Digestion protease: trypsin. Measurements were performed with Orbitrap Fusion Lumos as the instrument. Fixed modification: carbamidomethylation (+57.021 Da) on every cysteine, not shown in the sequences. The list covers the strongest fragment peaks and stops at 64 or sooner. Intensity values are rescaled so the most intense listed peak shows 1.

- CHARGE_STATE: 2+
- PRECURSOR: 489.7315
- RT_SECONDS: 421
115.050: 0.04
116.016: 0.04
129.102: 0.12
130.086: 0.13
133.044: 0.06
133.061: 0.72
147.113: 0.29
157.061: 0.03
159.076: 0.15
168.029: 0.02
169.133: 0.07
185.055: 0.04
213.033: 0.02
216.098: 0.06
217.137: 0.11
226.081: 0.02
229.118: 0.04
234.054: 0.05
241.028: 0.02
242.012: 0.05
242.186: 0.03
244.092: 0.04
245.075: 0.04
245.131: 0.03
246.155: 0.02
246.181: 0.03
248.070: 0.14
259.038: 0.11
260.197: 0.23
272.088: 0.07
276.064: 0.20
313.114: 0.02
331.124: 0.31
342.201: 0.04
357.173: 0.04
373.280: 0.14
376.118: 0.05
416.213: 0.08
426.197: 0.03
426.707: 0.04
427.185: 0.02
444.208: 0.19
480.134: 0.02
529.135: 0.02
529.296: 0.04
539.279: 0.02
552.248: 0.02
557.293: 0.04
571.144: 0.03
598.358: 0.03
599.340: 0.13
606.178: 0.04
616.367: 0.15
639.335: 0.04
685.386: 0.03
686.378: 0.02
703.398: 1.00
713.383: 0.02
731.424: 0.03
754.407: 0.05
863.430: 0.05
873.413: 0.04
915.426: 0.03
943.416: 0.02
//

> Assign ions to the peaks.
129.102 is y1-H2O, 130.086 is y1-NH3, 133.044 is imm C(cam), 147.113 is y1, 216.098 is internal SQ, 229.118 is internal DL, 242.186 is y2-H2O, 244.092 is internal QD, 248.070 is a2, 260.197 is y2, 276.064 is b2, 313.114 is internal SQD-H2O, 331.124 is internal SQD, 342.201 is internal DLL, 357.173 is internal QDL, 373.280 is y3, 444.208 is internal SQDL, 598.358 is y5-H2O, 599.340 is y5-NH3, 606.178 is b5, 616.367 is y5, 685.386 is y6-H2O, 686.378 is y6-NH3, 703.398 is y6, 863.430 is y7

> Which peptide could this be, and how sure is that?
DCSQDLLK
P(correct): 99%